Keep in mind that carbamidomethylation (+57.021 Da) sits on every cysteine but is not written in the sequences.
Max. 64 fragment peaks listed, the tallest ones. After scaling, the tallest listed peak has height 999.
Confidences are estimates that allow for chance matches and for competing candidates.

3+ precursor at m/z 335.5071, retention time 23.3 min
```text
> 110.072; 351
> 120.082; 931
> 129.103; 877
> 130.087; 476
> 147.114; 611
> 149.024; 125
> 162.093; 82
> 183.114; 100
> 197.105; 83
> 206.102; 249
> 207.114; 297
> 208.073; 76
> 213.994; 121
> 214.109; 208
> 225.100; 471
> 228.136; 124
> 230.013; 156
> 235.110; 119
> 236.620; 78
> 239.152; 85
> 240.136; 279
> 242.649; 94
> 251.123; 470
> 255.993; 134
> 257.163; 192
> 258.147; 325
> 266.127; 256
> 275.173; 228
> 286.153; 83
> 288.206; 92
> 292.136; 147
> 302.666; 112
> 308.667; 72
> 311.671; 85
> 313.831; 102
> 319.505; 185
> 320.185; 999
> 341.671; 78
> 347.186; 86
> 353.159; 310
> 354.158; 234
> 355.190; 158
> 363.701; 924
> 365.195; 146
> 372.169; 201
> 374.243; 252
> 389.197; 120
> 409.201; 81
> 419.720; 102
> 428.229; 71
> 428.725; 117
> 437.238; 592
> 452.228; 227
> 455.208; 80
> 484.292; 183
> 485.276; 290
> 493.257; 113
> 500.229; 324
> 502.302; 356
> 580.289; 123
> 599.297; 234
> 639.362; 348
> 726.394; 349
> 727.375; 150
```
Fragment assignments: 320.185 is y5 2+ | 120.082 is imm. F | 363.701 is y6 2+ | 129.103 is y1-H2O | 147.114 is y1 | 437.238 is y7 2+ | 130.087 is y1-NH3 | 225.100 is internal-SH | 251.123 is a2 | 502.302 is y4 | 110.072 is imm. H | 726.394 is y6 | 639.362 is y5 | 258.147 is y2-NH3 | 500.229 is internal-FSHQ | 353.159 is internal-SHQ | 207.114 is internal-FS-CO | 485.276 is y4-NH3 | 266.127 is internal-HQ | 374.243 is y3 | 354.158 is internal-FSH-H2O | 275.173 is y2 | 452.228 is internal-SHQV | 372.169 is internal-FSH | 257.163 is y2-H2O | 484.292 is y4-H2O | 355.190 is y6-NH3 2+ | 365.195 is internal-HQV | 228.136 is internal-QV | 235.110 is internal-FS | 428.725 is y7-NH3 2+ | 493.257 is internal-HQVQ | 311.671 is y5-NH3 2+ | 197.105 is internal-SH-CO | 428.229 is y7-H2O 2+
Call: MFSHQVQK
Estimated confidence: confident
PTMs: none
Monoisotopic mass: 1003.4909 Da
Protein's organism: Homo sapiens
Order not shown by the fragments: none

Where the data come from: The sample comes from Homo sapiens. For digestion, trypsin was used. The data were collected using HCD fragmentation.